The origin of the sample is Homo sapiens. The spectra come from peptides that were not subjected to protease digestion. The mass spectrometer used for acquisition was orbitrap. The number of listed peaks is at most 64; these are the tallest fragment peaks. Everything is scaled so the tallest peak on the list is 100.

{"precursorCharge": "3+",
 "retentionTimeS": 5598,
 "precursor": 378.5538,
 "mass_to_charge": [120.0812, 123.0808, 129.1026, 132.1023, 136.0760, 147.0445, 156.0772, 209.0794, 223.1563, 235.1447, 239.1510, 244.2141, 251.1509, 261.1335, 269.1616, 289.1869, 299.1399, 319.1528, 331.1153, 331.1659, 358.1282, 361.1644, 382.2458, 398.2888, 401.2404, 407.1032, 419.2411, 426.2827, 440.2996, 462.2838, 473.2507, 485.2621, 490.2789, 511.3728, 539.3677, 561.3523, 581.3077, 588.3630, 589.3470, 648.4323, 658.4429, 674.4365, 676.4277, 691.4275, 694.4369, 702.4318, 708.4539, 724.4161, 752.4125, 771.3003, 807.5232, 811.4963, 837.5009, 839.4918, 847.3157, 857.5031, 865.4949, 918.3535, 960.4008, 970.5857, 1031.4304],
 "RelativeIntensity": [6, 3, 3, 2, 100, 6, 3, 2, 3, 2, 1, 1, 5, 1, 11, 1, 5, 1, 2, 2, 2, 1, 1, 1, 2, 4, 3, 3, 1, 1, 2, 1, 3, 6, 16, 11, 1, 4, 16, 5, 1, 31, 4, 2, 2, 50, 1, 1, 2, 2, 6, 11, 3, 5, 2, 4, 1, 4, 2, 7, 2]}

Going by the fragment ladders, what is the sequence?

Given a precursor m/z of 378.5538 and a charge of 3+, the neutral mass equals 1132.640 Da.

Stepping through the y ions from the C-terminus, beginning from water plus a proton (19.018):
y1 132.1023: +113.0845 = L/I
y2 269.1616: +137.0593 = H
y3 382.2458: +113.0842 = L/I
y? 708.4539: +326.2081 = a gap (residues unknown)
y? 807.5232: +99.0693 = V
y? 970.5857: +163.0625 = Y
Between the last y ion and the whole peptide (MH+): 163.06 = Y

Starting from a proton (1.007), the b series reads from the N-terminus:
b? 752.4125: +751.4052 = a gap (residues unknown)
b? 865.4949: +113.0824 = L/I
Whole peptide (MH+, less water) minus the last b ion: 250.14 = possibly H + L/I

What the steps support is YYV<326.2081>LHL; they leave the rest open. L is written for L/I.

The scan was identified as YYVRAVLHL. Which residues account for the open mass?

326.2081: RAV, 326.207 by calculation
The whole peptide comes to 1132.639 Da, against 1132.640 measured.

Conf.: almost certain
Identified fragments: 132.1023 (y1), 136.0760 (imm(Y)), 251.1509 (y2-H2O), 269.1616 (y2), 299.1399 (a2), 382.2458 (y3), 419.2411 (int YVR), 426.2827 (int VRAV), 440.2996 (int RAVL), 490.2789 (int YVRA), 691.4275 (y6-NH3), 708.4539 (y6), 724.4161 (a6), 752.4125 (b6), 807.5232 (y7), 837.5009 (a7), 865.4949 (b7), 970.5857 (y8)